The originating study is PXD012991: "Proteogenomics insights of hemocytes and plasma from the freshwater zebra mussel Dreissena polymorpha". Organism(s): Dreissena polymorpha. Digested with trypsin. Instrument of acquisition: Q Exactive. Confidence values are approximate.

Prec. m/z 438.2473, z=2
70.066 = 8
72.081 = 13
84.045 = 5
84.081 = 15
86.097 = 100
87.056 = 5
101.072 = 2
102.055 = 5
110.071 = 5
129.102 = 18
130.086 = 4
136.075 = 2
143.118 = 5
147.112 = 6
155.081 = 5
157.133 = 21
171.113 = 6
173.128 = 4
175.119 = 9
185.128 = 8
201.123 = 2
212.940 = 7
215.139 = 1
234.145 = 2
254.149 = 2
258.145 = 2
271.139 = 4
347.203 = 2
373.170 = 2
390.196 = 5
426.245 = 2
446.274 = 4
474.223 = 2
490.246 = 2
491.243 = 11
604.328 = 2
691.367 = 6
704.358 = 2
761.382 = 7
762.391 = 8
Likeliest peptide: LASITNEK
Confidence in the match: 99%
Also possible: nothing close
PTMs: none; Molecular formula: C37H66N10O14; Theoretical neutral mass: 874.4760 Da; Bonds covered: 6 of 7; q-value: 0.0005; Residues whose order the peaks leave open: N6-E7
What each peak is:
* 84.05 = immonium E-H2O
* 84.08 = immonium K-NH3
* 86.10 = immonium L/I
* 87.06 = immonium N
* 102.06 = immonium E
* 129.10 = y1-H2O
* 130.09 = y1-NH3
* 147.11 = y1
* 157.13 = a2
* 173.13 = int. SI-CO
* 185.13 = b2
* 201.12 = int. SI
* 215.14 = int. IT
* 254.15 = b3-H2O
* 258.15 = y2-H2O
* 373.17 = y3-NH3
* 390.20 = y3
* 491.24 = y4
* 604.33 = y5
* 762.39 = y7